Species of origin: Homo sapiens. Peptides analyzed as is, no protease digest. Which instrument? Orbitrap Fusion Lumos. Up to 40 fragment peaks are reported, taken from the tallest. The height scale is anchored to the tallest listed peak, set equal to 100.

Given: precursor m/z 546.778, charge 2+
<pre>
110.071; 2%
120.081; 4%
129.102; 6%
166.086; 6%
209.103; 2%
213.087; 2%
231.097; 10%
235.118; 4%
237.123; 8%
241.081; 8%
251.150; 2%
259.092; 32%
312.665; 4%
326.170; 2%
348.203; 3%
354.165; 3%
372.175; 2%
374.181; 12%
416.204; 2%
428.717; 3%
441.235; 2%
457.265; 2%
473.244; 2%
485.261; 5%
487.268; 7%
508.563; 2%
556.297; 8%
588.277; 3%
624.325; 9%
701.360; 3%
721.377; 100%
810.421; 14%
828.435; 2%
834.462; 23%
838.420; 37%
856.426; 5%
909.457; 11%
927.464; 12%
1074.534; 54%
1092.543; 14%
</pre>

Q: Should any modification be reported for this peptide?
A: No, nothing to report.

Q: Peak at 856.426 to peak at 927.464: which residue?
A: Between the peaks lies a gap of 71.038, matching alanine (A), for which the residue mass is 71.037.

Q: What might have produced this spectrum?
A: EELPHIHAF
How sure: almost certain, 99%

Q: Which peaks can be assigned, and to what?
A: {"y(6)": 721.377, "b(7)-H2O": 838.420, "b(2)": 259.092, "y(7)": 834.462, "p": 1092.543, "b(8)": 927.464, "y(3)": 374.181, "b(8)-H2O": 909.457, "a(2)": 231.097, "y(5)": 624.325, "b(2)-H2O": 241.081, "y(2)": 237.123, "internal PHIHA": 556.297, "y(4)": 487.268, "y(1)": 166.086, "b(7)": 856.426, "internal PHIH": 485.261, "F immonium": 120.081, "internal PH": 235.118, "y(5)^2": 312.665, "b(5)-H2O": 588.277, "b(7)^2": 428.717, "internal LPH": 348.203, "b(3)-H2O": 354.165, "b(6)-H2O": 701.360, "b(3)": 372.175, "a(7)": 828.435, "H immonium": 110.071, "internal HI": 251.150, "y(8)-H2O^2": 473.244, "internal HA": 209.103}

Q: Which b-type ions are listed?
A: b2, b3, b7 and b8.

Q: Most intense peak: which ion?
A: Ion y(6) is the peak at m/z 721.377: the last 6 residues (PHIHAF), charge 1+.

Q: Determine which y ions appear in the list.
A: y1, y2, y3, y4, y5, y6 and y7.